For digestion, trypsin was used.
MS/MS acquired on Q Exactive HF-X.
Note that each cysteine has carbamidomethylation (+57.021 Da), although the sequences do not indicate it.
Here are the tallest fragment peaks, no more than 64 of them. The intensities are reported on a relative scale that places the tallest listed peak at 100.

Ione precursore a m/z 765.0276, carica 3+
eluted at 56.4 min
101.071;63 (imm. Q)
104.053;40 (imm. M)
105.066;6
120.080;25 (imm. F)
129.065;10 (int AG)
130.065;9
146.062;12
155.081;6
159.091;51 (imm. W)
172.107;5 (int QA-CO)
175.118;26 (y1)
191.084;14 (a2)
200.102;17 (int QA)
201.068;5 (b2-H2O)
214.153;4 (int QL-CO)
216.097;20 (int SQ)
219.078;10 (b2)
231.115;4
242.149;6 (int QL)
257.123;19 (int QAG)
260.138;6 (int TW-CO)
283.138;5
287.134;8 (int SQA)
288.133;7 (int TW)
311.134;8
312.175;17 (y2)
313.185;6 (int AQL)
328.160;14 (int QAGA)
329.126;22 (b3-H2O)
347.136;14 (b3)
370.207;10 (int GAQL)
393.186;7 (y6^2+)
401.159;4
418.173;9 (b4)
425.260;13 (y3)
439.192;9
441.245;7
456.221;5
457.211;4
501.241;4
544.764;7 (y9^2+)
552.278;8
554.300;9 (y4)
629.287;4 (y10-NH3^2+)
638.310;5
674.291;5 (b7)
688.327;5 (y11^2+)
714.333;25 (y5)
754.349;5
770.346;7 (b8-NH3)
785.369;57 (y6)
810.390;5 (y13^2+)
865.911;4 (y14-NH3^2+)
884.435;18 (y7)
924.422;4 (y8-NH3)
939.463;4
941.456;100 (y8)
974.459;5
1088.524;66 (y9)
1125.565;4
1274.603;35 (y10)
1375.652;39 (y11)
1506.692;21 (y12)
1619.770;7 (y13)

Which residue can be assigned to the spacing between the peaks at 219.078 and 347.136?
Peak-to-peak difference 128.058; matches glutamine (Q), residue mass 128.059.

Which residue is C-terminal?
R = arginine.

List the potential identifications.
MSQAGAQLMTWFGVACELHR (confidence 99%)

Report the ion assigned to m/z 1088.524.
The ion y9 accounts for m/z 1088.524: the last 9 residues (FGVACELHR), charge 1+.

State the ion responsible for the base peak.
The ion at m/z 941.456 is y8, corresponding to the last 8 residues (GVACELHR), charge 1+.

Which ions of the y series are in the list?
y1, y2, y3, y4, y5, y6, y7, y8, y9, y10, y11, y12 and y13.